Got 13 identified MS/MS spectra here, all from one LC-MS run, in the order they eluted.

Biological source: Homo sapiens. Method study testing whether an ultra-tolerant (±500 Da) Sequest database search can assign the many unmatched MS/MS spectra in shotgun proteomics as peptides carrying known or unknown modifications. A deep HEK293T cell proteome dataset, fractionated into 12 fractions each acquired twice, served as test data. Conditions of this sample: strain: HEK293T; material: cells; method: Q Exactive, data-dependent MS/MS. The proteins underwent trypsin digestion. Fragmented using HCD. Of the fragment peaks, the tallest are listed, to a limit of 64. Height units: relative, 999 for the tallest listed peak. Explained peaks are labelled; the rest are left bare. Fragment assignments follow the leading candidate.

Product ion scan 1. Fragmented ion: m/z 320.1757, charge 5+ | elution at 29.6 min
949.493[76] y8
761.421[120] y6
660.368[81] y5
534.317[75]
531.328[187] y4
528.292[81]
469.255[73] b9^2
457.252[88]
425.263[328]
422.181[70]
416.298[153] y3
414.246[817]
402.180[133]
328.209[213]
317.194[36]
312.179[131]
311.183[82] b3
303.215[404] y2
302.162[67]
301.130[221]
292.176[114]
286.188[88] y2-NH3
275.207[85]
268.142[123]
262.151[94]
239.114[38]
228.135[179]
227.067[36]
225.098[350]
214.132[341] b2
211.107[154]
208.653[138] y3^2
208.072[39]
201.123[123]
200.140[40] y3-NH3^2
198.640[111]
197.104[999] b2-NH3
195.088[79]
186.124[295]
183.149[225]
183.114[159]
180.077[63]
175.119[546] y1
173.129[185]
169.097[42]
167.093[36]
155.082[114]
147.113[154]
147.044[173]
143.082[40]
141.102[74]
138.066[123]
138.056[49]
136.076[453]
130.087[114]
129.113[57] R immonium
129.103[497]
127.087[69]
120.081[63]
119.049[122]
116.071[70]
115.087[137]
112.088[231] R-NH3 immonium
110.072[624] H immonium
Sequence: GRPISHSTTEDLKR, 99%
Protein match: ESF1 homolog (ESF1, Q9H501)
Observed mass: 1595.842 Da

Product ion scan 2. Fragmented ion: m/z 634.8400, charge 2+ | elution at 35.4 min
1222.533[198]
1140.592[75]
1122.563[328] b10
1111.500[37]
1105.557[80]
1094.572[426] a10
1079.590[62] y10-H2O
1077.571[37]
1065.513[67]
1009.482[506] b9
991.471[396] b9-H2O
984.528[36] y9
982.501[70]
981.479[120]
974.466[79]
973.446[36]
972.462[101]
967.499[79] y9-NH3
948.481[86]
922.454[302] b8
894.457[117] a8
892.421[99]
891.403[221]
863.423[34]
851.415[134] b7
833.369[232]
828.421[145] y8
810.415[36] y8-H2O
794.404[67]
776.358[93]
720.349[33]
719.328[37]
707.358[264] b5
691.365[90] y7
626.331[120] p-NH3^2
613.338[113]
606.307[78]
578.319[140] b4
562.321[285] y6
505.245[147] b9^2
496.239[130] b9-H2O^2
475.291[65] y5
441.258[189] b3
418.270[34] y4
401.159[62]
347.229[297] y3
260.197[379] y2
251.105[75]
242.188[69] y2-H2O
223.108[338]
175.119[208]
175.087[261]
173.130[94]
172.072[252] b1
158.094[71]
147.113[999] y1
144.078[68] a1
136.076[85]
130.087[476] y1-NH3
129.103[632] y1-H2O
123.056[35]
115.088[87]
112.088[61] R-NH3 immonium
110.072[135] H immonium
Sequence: (+43.01)-QIRHESGASIK, 99%
Protein match: Heterogeneous nuclear ribonucleoprotein K (HNRNPK, P61978)
Observed mass: 1267.665 Da

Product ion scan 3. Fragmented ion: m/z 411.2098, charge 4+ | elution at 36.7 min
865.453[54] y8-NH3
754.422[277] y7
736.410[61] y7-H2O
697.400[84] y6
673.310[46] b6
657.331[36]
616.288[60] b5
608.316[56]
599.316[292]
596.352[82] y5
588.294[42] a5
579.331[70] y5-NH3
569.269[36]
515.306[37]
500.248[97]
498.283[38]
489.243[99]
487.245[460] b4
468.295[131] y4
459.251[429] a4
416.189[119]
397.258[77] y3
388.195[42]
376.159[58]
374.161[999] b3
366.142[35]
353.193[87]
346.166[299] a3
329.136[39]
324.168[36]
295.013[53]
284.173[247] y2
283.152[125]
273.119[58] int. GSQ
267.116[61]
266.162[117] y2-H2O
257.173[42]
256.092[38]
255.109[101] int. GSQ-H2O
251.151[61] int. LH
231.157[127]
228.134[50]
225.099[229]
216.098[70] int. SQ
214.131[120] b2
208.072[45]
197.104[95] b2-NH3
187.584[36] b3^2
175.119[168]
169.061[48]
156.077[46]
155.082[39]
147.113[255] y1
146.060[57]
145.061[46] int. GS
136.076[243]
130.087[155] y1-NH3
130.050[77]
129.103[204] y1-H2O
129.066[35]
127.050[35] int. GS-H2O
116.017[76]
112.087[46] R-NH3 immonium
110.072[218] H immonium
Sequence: RGC(+57.02)LEGSQGTQALHK, 99%
Protein match: Nuclear receptor 2C2-associated protein (NR2C2AP, Q86WQ0)
Observed mass: 1640.810 Da

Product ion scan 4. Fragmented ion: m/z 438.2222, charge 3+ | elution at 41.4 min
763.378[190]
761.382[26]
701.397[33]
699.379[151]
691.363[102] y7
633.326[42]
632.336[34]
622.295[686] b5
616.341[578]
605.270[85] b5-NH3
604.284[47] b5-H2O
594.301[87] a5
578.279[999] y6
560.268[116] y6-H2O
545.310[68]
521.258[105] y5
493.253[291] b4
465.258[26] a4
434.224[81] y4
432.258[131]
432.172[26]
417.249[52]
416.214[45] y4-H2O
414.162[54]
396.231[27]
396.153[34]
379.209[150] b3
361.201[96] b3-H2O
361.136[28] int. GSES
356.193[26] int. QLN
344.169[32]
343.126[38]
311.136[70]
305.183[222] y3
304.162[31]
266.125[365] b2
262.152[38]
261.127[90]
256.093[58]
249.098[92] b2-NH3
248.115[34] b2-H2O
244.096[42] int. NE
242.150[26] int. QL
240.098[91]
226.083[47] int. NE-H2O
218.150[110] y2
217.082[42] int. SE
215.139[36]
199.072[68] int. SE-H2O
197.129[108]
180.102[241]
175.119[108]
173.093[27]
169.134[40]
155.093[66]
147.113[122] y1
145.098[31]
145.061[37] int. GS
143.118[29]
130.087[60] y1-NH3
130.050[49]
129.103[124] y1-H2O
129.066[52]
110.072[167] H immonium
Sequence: HQLNELGSESAK, 99%
Protein match: Nipped-B-like protein (NIPBL, Q6KC79)
Observed mass: 1311.645 Da

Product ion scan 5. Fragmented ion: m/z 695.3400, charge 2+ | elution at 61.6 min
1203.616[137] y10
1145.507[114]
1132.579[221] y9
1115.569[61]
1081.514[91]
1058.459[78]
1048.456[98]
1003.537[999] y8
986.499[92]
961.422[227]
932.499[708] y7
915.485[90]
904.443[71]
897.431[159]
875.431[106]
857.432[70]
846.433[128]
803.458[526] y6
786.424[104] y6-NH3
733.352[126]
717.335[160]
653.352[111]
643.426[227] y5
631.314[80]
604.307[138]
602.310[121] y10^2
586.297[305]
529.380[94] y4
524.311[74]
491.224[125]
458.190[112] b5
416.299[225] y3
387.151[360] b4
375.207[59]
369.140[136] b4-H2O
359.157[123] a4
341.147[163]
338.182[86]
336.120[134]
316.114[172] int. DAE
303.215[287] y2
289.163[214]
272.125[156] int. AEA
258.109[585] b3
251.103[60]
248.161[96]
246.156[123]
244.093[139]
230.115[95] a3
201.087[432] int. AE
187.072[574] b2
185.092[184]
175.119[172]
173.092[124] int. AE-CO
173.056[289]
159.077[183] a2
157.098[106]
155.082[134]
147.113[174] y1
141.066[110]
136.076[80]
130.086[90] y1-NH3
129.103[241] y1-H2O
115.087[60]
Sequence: ADAEAEC(+57.02)NILRK, 90%
Protein match: SAGA-associated factor 29 (SGF29, Q96ES7)
Observed mass: 1388.665 Da

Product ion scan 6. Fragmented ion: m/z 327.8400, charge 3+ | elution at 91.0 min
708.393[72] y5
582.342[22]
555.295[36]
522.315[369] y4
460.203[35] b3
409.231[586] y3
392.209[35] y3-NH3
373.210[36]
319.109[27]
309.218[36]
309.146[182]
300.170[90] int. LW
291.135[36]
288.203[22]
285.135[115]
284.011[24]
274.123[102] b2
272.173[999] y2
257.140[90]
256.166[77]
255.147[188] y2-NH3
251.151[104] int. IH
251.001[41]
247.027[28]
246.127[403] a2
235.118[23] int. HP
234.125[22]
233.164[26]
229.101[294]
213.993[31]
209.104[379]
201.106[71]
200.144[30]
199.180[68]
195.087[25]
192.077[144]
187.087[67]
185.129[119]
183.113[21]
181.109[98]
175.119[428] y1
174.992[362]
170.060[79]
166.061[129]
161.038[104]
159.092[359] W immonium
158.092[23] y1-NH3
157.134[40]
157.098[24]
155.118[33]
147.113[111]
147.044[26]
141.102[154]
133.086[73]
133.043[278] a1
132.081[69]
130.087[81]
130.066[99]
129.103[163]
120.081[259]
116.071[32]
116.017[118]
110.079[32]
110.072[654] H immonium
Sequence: C(+57.02)LWIHPR, 90%
Protein match: Oxysterol-binding protein-related protein 8 (OSBPL8, Q9BZF1)
Observed mass: 980.498 Da

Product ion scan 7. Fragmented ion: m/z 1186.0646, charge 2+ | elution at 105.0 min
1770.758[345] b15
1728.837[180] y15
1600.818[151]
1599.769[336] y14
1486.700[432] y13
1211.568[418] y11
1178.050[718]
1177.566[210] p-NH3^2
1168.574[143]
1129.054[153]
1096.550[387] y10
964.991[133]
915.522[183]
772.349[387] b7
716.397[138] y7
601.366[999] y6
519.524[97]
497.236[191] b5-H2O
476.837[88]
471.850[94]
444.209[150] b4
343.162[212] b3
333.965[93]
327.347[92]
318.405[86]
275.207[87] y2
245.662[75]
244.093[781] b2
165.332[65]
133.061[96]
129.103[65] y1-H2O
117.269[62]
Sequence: DQVTAQEIFQDNHEDGPTAKK, 99%
Protein match: X-ray repair cross-complementing protein 5 (XRCC5, P13010)
Observed mass: 2370.115 Da

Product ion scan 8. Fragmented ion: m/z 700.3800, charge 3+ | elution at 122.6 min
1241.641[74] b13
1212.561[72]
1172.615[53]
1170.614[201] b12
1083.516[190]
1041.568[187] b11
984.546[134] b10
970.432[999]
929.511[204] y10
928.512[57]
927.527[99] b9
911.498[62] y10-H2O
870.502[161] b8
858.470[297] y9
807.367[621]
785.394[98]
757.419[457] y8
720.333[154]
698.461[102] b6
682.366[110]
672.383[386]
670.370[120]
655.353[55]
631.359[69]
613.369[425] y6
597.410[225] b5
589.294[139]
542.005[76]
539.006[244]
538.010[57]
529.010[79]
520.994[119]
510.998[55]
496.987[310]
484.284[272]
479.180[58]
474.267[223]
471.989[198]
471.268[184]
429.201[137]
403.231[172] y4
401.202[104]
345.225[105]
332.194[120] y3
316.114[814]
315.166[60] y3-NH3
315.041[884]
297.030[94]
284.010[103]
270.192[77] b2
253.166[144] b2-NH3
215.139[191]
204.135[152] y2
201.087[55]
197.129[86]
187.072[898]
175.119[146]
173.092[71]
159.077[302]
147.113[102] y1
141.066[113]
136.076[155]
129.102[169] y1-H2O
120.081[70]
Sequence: LRTLLTGDGGGEATGSPLAQGK, 90%
Protein match: Myosin phosphatase Rho-interacting protein (MPRIP, Q6WCQ1)
Observed mass: 2098.118 Da

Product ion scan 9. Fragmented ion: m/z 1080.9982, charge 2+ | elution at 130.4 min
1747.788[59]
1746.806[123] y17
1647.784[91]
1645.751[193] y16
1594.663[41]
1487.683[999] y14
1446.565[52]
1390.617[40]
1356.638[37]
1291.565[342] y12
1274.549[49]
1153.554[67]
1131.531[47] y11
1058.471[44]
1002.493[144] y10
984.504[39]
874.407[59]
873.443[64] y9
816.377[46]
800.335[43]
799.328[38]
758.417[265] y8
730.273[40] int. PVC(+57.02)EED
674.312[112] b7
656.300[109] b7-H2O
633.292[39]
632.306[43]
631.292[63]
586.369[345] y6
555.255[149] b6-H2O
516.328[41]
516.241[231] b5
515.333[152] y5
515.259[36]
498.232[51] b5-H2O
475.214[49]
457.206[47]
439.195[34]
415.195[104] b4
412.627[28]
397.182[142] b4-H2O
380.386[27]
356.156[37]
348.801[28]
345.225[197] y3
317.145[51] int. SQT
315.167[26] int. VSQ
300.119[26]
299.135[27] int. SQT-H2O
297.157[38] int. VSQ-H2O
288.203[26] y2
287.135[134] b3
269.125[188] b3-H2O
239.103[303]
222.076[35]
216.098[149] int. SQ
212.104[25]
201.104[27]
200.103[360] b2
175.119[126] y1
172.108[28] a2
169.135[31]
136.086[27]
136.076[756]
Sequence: (+43.01)-GVSQTGTPVC(+57.02)EEDGDAGLGIR, 99%
Protein match: TP53-binding protein 1 (TP53BP1, Q12888)
Observed mass: 2159.982 Da

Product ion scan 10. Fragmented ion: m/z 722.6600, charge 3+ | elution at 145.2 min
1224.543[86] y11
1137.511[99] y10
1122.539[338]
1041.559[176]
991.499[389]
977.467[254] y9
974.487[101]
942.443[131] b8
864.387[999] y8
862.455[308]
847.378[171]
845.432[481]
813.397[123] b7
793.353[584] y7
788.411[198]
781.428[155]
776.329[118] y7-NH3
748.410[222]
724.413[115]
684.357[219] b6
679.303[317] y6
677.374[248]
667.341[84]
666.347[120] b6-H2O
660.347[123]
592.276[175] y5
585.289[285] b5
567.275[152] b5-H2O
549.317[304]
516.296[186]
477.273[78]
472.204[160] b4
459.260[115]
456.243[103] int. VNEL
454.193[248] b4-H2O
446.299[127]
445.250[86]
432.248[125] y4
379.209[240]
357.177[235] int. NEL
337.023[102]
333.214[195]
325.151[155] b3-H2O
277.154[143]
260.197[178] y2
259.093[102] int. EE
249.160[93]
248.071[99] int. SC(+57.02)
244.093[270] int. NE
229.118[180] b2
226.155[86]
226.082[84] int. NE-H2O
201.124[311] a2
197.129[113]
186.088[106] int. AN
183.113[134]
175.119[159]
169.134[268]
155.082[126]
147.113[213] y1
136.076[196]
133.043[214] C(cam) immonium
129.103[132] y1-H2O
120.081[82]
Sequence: EVNELVEESC(+57.02)IANSC(+57.02)GDLK, 99%
Protein match: Intraflagellar transport protein 88 homolog (IFT88, Q13099)
Observed mass: 2164.958 Da

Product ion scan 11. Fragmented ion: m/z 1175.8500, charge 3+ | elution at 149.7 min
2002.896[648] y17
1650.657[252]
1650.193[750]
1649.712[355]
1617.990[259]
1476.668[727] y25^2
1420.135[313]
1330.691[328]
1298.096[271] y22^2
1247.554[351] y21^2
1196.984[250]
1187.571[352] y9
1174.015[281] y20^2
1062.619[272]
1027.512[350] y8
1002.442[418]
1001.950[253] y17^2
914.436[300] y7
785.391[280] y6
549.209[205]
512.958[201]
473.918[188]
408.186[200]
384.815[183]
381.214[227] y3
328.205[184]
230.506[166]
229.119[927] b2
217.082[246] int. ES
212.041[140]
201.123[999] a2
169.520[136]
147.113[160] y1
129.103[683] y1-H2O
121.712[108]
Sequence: VESEENDQTFSEKPASSTEENC(+57.02)LEFQESFK, 90%
Protein match: Swi5-dependent recombination DNA repair protein 1 homolog (SFR1, Q86XK3)
Observed mass: 3524.528 Da

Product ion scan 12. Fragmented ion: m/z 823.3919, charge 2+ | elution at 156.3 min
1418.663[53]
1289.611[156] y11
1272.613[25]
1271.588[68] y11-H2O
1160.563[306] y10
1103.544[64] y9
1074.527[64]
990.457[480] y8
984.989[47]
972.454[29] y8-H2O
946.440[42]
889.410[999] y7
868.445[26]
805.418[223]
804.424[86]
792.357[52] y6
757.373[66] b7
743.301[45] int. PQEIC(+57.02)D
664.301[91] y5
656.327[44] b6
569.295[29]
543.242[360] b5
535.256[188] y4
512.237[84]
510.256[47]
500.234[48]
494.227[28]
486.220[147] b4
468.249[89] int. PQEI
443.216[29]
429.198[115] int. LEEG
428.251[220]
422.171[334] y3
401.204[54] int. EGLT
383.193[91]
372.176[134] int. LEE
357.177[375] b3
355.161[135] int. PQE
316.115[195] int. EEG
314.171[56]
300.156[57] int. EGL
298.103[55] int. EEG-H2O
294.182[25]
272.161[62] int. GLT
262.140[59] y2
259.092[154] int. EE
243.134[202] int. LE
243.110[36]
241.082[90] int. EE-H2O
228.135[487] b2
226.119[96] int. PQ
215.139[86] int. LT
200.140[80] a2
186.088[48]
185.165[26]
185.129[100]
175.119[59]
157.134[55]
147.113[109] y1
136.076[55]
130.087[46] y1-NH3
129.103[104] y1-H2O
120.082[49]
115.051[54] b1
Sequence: (+43.01)-ALEEGLTPQEIC(+57.02)DK, 99%
Protein match: Methionine--tRNA ligase, cytoplasmic (MARS1, P56192)
Observed mass: 1644.769 Da

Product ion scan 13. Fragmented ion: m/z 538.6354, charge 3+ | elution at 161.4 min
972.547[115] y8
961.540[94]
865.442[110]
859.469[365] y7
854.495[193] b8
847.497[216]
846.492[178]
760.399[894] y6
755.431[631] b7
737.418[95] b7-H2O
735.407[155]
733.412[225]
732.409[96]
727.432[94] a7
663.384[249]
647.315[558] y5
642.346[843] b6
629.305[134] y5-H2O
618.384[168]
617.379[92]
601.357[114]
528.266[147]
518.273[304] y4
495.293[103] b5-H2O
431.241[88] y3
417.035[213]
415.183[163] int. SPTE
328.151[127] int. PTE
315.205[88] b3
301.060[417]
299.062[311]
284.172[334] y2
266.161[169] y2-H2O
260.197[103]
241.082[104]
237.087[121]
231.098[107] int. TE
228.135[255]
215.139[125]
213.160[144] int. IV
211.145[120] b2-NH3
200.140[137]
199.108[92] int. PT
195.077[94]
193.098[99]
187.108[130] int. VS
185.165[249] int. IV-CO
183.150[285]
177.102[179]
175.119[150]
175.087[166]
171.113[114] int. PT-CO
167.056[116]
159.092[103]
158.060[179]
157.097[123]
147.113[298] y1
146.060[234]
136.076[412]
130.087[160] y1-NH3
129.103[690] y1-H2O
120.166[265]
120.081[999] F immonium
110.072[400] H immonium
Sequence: KVSPTEIVLESFHK, 99%
Protein match: Protein NPAT (NPAT, Q14207)
Observed mass: 1612.884 Da